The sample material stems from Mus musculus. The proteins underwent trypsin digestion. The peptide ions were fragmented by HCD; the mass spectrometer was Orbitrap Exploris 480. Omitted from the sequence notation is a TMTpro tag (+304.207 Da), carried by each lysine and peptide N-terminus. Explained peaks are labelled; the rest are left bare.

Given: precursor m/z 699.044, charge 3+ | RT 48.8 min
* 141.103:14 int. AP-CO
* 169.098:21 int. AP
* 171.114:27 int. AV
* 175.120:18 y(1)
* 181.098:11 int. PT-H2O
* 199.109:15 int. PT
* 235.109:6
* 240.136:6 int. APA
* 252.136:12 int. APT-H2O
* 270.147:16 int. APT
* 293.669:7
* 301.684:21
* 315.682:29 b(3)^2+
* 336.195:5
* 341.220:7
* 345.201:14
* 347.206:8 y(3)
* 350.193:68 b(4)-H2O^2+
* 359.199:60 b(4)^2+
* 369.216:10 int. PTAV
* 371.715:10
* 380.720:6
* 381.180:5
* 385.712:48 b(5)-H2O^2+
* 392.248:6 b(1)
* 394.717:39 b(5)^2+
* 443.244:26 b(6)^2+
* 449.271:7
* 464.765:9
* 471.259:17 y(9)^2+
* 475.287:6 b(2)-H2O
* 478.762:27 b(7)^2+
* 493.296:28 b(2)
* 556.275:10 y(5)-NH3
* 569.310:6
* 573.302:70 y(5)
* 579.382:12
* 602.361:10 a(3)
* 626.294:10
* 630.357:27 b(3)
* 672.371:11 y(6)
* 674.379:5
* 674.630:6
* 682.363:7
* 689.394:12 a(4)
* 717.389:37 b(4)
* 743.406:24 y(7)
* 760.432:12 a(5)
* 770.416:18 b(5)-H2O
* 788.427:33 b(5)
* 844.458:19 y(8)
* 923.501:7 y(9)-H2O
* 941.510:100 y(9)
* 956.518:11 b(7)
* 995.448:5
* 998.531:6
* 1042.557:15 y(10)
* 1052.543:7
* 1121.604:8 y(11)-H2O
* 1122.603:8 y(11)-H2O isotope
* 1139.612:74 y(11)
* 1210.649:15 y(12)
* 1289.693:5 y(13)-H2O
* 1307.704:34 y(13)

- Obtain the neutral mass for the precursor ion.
  2094.110 Da, where the mass equals 3 times (m/z − 1.00728).

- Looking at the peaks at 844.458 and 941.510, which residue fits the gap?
  gap=97.052; residue=proline (P); residue mass=97.053

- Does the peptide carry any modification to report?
  Nope.

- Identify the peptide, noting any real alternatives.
  STHSAPAPTPTAVPEATR
Estimated probability: 0.99

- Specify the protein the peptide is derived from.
  Double-stranded RNA-specific adenosine deaminase (Adar, Q99MU3), residues 321 to 338.

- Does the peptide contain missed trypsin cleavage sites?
  There are none.